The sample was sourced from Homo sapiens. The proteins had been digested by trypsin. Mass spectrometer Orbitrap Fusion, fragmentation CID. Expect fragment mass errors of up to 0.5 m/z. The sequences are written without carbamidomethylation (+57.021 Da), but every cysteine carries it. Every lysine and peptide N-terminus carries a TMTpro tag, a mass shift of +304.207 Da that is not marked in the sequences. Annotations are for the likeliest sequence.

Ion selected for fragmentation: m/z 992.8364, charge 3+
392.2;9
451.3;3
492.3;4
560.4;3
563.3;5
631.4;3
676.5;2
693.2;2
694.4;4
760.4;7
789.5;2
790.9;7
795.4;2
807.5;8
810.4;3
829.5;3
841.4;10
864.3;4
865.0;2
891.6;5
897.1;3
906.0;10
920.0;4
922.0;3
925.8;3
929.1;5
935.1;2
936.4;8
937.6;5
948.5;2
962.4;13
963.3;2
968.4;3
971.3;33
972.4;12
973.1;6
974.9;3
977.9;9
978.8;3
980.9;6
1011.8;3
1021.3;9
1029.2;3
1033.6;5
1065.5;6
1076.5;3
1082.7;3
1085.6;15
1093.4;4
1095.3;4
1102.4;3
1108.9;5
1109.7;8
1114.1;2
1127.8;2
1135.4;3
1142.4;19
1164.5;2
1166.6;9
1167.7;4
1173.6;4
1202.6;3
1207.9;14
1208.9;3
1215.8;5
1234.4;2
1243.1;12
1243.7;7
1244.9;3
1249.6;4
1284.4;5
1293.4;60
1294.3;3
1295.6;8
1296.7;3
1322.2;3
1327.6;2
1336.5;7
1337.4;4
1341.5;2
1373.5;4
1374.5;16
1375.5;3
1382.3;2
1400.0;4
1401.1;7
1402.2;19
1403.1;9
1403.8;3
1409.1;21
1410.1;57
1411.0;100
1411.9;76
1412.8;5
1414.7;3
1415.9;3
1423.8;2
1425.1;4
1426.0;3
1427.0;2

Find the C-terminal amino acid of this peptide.
Arginine, R.

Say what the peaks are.
492.3 y3, 563.3 y4, 694.4 y5, 807.5 y6, 1065.5 y8, 1166.6 y9, 1295.6 y10, 1293.4 y19++, 392.2 b1, 560.4 b3, 631.4 b4, 760.4 b5, 1033.6 b7, 1249.6 b9, 841.4 b10++, 906.0 b11++, 1021.3 b13++, 1085.6 b14++, 1142.4 b15++, 1207.9 b16++, 1243.1 b17++, 1402.2 b19++, 1167.7 y9 13C, 1296.7 y10 13C

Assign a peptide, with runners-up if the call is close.
SPAAECLSEKETEELMAWMR 0.99